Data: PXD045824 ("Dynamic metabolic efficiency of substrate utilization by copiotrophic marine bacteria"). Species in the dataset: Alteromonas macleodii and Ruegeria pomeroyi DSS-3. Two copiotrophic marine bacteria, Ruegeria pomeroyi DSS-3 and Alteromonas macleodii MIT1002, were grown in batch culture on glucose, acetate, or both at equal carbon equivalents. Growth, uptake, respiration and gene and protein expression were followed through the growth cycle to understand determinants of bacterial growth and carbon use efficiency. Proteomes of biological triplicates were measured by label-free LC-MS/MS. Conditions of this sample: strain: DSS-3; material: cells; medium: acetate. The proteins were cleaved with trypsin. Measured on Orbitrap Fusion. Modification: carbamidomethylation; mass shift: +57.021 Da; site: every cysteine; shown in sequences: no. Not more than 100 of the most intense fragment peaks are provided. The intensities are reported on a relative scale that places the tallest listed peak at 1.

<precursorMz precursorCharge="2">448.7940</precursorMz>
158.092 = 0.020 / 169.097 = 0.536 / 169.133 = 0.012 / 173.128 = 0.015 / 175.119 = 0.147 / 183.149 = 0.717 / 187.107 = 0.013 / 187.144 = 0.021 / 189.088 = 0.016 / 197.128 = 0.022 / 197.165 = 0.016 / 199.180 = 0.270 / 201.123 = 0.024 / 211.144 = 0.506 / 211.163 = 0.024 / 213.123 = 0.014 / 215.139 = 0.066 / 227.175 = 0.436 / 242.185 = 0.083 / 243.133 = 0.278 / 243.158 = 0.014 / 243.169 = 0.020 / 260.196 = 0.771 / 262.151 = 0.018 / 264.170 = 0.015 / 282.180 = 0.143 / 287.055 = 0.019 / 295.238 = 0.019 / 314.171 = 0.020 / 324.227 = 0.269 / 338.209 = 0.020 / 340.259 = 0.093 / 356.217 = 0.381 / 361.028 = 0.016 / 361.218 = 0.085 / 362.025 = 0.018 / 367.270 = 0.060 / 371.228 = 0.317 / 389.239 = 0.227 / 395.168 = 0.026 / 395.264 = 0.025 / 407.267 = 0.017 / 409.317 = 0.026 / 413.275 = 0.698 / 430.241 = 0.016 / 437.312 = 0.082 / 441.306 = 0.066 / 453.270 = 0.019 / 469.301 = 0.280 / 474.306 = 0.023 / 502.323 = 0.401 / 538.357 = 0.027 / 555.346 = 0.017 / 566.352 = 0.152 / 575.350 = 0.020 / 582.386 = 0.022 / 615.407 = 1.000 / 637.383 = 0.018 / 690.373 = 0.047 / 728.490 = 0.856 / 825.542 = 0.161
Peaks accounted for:
169.097 → b2
183.149 → PL-CO internal
199.180 → LL-CO internal
211.144 → PL internal
215.139 → IE-CO internal
227.175 → LL internal
242.185 → y2-H2O
243.133 → IE internal
243.169 → y2-NH3
260.196 → y2
264.170 → b3-H2O
282.180 → b3
324.227 → PLL internal
338.209 → LIE-H2O internal
340.259 → LLI internal
356.217 → LIE internal
367.270 → a4
371.228 → y3-H2O
389.239 → y3
395.264 → b4
413.275 → y7++
437.312 → PLLI internal
469.301 → LLIE internal
502.323 → y4
566.352 → PLLIE internal
615.407 → y5
728.490 → y6
825.542 → y7
Sequence: APLLIELK - 99%
Precursor error: -0.9 ppm | Share of listed intensity explained: 91% | Measured neutral mass: 895.573 Da | Order not fixed by the main ion series: L7-K8